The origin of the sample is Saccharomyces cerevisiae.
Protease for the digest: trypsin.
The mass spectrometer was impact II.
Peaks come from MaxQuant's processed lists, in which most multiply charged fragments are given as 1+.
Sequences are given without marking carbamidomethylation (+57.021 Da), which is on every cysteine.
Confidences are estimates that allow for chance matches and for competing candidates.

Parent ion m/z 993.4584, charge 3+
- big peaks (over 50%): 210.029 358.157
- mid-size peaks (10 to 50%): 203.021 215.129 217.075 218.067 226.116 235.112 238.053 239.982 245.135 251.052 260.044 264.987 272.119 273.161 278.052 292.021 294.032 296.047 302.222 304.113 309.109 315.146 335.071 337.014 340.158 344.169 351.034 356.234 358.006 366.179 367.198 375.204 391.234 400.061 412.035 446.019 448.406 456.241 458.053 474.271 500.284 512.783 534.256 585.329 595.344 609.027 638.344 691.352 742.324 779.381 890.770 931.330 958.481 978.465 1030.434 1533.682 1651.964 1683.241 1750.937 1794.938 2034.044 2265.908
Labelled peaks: 304.113 = b3 | 742.324 = b7-17
Top hit: TDSIENVFDYDNTVSTFATSLNSFYK
Estimated confidence: 0.45
Lower-ranked matches: anything else, probability 0.55